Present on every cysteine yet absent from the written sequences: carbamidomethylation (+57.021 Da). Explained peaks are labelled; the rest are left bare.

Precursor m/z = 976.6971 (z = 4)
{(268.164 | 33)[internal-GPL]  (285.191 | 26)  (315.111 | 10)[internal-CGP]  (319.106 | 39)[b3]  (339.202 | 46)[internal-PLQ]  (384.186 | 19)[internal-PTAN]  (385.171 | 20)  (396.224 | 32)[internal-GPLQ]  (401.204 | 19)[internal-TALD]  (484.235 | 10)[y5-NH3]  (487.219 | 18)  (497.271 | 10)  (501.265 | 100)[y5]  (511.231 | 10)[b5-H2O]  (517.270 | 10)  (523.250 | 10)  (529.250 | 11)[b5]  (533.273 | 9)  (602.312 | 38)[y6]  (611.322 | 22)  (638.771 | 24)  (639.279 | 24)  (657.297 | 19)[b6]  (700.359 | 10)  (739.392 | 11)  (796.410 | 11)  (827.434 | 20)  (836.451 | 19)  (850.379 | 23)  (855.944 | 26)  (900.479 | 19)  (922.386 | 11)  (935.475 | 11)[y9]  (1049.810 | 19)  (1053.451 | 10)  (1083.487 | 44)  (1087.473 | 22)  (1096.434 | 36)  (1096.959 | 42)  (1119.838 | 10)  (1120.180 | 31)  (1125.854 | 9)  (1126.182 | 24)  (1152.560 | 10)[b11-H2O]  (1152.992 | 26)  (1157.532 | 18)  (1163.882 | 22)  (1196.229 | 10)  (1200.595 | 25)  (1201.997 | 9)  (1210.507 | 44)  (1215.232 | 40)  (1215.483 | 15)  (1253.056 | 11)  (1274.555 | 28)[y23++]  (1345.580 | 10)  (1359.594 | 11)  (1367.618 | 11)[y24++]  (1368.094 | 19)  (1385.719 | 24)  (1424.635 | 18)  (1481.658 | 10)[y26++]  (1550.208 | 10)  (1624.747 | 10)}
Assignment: TCGPLQTALDLWKDISFNYTSTDTSDFSVTPTANV with a calcium ion in place of two protons (+37.947 Da); the site is not settled, 40%
Neutral mass: 3902.759 Da

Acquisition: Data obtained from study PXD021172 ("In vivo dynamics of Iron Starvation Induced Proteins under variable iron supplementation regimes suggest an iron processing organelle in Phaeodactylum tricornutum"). This sample is of Phaeodactylum tricornutum origin. Sample details: material: cells. Peptides were generated by digestion with trypsin. The mass spectrometer was Q Exactive Plus.